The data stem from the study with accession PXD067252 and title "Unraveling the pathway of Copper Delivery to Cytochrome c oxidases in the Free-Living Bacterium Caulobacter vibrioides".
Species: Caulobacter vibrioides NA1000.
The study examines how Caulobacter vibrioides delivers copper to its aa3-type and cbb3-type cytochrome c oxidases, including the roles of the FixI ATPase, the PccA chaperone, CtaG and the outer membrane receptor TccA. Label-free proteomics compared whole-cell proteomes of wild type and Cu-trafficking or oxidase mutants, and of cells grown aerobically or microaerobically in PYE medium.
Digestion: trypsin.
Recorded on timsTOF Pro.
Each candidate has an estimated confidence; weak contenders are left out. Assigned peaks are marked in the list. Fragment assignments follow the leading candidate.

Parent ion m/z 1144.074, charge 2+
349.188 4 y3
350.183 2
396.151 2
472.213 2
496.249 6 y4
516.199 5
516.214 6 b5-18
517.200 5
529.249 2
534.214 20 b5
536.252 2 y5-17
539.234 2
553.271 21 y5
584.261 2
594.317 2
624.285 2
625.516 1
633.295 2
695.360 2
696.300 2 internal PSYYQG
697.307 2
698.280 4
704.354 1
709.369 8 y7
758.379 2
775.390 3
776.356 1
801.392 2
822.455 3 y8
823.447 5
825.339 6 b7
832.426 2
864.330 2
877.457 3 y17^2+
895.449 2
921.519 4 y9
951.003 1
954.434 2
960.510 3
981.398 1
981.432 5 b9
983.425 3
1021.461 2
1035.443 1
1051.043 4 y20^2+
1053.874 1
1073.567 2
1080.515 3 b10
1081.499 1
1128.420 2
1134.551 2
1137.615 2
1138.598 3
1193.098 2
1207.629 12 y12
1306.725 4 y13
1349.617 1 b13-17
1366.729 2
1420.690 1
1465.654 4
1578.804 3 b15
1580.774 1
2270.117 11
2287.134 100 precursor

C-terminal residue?
R, arginine.

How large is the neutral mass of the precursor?
2286.133 Da, where the mass equals 2 times (m/z − 1.00728).

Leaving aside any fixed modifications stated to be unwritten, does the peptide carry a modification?
No, none.

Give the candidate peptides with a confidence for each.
{"ADPSYYQGVVANTVLGVGFSSR": 0.99}